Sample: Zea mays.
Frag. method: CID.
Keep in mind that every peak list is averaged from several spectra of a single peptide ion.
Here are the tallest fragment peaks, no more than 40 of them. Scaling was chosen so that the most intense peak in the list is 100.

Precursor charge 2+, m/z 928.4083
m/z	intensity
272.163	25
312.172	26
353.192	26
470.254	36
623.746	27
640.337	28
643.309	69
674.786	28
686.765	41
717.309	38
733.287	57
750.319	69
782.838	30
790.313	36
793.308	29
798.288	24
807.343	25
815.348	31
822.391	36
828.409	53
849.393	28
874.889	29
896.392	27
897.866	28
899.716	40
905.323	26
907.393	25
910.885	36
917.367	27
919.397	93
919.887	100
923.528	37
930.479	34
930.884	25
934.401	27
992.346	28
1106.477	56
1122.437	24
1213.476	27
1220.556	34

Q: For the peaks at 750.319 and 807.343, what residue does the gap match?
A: The spacing comes out at 57.024. That corresponds to glycine (G), residue mass 57.021.

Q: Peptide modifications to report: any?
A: No, none.

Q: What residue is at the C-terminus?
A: Arginine, R.

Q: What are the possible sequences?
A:
* QYSEELGDQYNEQPR	0.99

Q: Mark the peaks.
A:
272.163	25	y2
312.172	26	unknown
353.192	26	unknown
470.254	36	unknown
623.746	27	unknown
640.337	28	unknown
643.309	69	y5
674.786	28	y11++
686.765	41	unknown
717.309	38	unknown
733.287	57	b6-NH3
750.319	69	b6
782.838	30	y13++
790.313	36	b7-NH3
793.308	29	unknown
798.288	24	unknown
807.343	25	b7
815.348	31	unknown
822.391	36	unknown
828.409	53	unknown
849.393	28	unknown
874.889	29	unknown
896.392	27	unknown
897.866	28	unknown
899.716	40	unknown
905.323	26	b8-NH3
907.393	25	unknown
910.885	36	unknown
917.367	27	y7-NH3
919.397	93	precursor-H2O++
919.887	100	precursor-NH3++
923.528	37	unknown
930.479	34	unknown
930.884	25	unknown
934.401	27	y7
992.346	28	unknown
1106.477	56	y9
1122.437	24	unknown
1213.476	27	b10
1220.556	34	unknown

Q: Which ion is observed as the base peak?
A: Ion precursor-NH3++ is the peak at m/z 919.887: the whole peptide after loss of ammonia.

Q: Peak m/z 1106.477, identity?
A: The ion y9 accounts for m/z 1106.477: the last 9 residues (GDQYNEQPR), charge 1+.

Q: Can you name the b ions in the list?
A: b6, b7 and b10.

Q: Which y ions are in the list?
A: y2, y5, y7, y9, y11 and y13.